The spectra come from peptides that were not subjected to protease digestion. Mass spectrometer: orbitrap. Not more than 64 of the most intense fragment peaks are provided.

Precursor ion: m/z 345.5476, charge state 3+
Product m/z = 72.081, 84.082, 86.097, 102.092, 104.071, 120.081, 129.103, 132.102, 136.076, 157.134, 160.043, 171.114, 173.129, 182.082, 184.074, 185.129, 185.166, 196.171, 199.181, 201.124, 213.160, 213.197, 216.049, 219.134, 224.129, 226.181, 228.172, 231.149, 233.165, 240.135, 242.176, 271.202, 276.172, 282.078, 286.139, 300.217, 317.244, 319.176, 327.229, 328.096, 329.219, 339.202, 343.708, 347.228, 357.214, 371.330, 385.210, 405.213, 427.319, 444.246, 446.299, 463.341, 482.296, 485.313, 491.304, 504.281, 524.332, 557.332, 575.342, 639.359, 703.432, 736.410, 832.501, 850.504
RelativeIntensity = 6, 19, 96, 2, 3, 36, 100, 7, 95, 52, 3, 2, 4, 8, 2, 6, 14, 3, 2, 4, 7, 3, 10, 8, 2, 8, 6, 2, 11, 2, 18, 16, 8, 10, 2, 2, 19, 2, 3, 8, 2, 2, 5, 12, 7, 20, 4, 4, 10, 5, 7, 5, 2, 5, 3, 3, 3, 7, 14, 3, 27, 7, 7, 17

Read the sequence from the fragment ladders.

With a charge of 3+, the precursor at m/z 345.5476 amounts to 1033.621 Da as a neutral molecule.

Reading the y ions from the C-terminus, with water plus a proton (19.018) as the start:
y1 132.102: +113.084 = L/I
y2 219.134: +87.032 = S
y3 347.228: +128.094 = K
y4 446.299: +99.071 = V
y5 575.342: +129.043 = E
y6 703.432: +128.090 = K
y7 850.504: +147.072 = F
Subtracting the last y ion from MH+: 184.12 = a gap consistent with A + L/I

From these steps alone: (184.12 Da)FKEVKSL. Read L as L or I.

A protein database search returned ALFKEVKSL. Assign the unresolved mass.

184.12 = AL (calculated 184.121)
Calculated mass 1033.617 Da; observed 1033.621 Da.

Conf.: high
Peak assignments:
72.081 → imm. V
84.082 → imm. K-NH3
86.097 → imm. L/I
120.081 → imm. F
132.102 → y1
157.134 → a2
185.129 → b2
201.124 → y2-H2O
219.134 → y2
329.219 → y3-H2O
339.202 → KEV-H2O internal
343.708 → y6-NH3(2+)
347.228 → y3
357.214 → KEV internal
405.213 → FKE internal
444.246 → EVKS internal
446.299 → y4
482.296 → y8(2+)
504.281 → FKEV internal
557.332 → y5-H2O
575.342 → y5
703.432 → y6
832.501 → y7-H2O
850.504 → y7